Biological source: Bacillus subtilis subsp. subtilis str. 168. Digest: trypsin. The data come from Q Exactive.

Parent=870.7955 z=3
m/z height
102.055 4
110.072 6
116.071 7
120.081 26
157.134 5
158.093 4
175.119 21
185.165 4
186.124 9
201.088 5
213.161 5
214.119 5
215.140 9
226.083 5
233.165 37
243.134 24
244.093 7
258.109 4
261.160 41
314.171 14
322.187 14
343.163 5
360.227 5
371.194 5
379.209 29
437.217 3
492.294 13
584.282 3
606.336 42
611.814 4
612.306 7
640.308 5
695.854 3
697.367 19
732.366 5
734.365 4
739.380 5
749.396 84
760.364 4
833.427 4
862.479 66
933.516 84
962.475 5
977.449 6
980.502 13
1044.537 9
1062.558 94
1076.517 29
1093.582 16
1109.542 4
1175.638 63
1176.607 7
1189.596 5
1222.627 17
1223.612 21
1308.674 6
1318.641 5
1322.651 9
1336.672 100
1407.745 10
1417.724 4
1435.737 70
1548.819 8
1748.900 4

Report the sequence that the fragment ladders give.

In neutral form, the 3+ precursor at m/z 870.7955 has a mass of 2609.365 Da.

y ladder, starting at 19.018 for water plus a proton, read from the C-terminus:
y1 175.119: +156.101 = R
y2 322.187: +147.068 = F
y3 379.209: +57.022 = G
y4 492.294: +113.085 = L/I
y5 606.336: +114.042 = N
y6 749.396: +143.060 = E(+14.02)
y7 862.479: +113.083 = L/I
y8 933.516: +71.037 = A
y9 1062.558: +129.042 = E
y10 1175.638: +113.080 = L/I
The last y ion falls 1434.73 short of MH+, which corresponds to a gap of unknown composition

For the b series, read from the N-terminus and start from a proton (1.007):
b2 261.160: +260.153 = a gap consistent with F + L/I
b3 360.227: +99.067 = V
b(n) 697.367: +337.140 = a gap of unknown composition
b(n) 980.502: +283.135 = a gap consistent with P + W
b(n) 1093.582: +113.080 = L/I
b(n) 1222.627: +129.045 = E
b(n) 1336.672: +114.045 = N
b(n) 1435.737: +99.065 = V
b(n) 1548.819: +113.082 = L/I
b(n) 1748.900: +200.081 = a gap consistent with A + E, or C + P

Result: {260.153}V{337.140}{283.135}LENVLEALE(+14.02)NLGFR, incomplete where a mass is shown. L is written for L/I.

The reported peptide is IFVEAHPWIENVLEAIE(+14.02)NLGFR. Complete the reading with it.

260.153 Da is IF, whose residues add up to 260.152.
337.140 Da is EAH, whose residues add up to 337.139.
283.135 Da is PW, whose residues add up to 283.132.
The peptide's calculated mass is 2609.364 Da.

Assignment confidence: good, 90%
Annotation: 175.119 (y1 +R); 322.187 (y2 +F); 379.209 (y3 +G); 492.294 (y4 +L); 606.336 (y5 +N); 749.396 (y6 +E(+14.02)); 862.479 (y7 +I); 933.516 (y8 +A); 1062.558 (y9 +E); 1175.638 (y10 +L); 261.160 (b2 +IF); 360.227 (b3 +V); 697.367 (b6 +EAH); 980.502 (b8 +PW); 1093.582 (b9 +I); 1222.627 (b10 +E); 611.814 (b10++); 1336.672 (b11 +N); 1435.737 (b12 +V); 1548.819 (b13 +L); 1748.900 (b15 +EA); 158.093 (y1-NH3); 732.366 (y6-NH3); 1417.724 (b12-H2O); 233.165 (a2); 1308.674 (a11); 1407.745 (a12); 185.165 (VL-CO internal); 186.124 (NV-CO internal); 201.088 (EA internal); 213.161 (VL internal); 214.119 (NV internal); 215.140 (IE-CO internal); 226.083 (EN-H2O internal); 243.134 (IE internal); 244.093 (EN internal); 258.109 (E(+14.02)N internal); 314.171 (LEA internal); 343.163 (ENV internal); 371.194 (IE(+14.02)N internal); 437.217 (VEAH internal); 640.308 (PWIEN internal); 739.380 (PWIENV internal); 102.055 (Imm-E); 110.072 (Imm-H); 120.081 (Imm-F)